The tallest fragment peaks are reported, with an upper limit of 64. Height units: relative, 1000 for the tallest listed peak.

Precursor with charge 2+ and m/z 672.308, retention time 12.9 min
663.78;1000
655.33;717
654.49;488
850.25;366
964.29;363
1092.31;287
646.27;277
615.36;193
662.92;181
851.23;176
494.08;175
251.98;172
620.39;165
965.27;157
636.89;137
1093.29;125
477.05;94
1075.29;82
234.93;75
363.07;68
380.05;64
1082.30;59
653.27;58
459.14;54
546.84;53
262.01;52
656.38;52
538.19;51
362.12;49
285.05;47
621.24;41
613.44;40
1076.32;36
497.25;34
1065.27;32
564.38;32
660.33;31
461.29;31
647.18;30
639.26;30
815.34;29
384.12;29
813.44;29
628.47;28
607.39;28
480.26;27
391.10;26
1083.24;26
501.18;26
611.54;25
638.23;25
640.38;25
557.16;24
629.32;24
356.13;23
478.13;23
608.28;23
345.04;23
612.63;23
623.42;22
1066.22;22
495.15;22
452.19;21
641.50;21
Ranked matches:
1. NHQNPNTFESR (secure)
Formula: C55H82N20O20
Monoisotopic mass: 1342.6014 Da
Matched intensity: 42%
Bond coverage: 8 of 10
From protein: Nucleobindin-2 (Nucb2, P81117)
Location: 143-153
Species: Mus musculus
Measured neutral mass: 1342.601 Da
Residues whose order the peaks leave open: P5-N6, S10-R11
Peaks accounted for: 850.25 -> y7, 964.29 -> y8, 1092.31 -> y9, 615.36 -> y10 2+, 851.23 -> y7 M+1, 494.08 -> b4, 251.98 -> b2, 965.27 -> y8 M+1, 1093.29 -> y9 M+1, 477.05 -> b4-NH3, 1075.29 -> y9-NH3, 234.93 -> b2-NH3, 363.07 -> b3-NH3, 380.05 -> b3, 1082.30 -> b9, 262.01 -> y2, 538.19 -> y4, 362.12 -> b3-H2O, 1076.32 -> y9-NH3 M+1, 1065.27 -> b9-NH3, 639.26 -> y5, 391.10 -> y3, 1083.24 -> b9 M+1, 478.13 -> b4-NH3 M+1, 1066.22 -> b9-NH3 M+1, 495.15 -> b4 M+1

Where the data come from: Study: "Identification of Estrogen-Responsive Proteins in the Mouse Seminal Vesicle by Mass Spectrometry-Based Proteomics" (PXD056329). The biological source of the sample is Mus musculus. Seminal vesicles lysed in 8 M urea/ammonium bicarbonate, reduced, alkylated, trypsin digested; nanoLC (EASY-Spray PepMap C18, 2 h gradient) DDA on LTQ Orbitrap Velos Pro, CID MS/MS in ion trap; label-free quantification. The sample: strain: CD-1; material: seminal vesicle; health: orchidectomized; treatment: vehicle (corn oil); time: 5 days daily injection, 24 h after last dose. Protease: trypsin. These spectra were measured on LTQ Orbitrap Velos. Fragment m/z values are accurate only to about 0.5.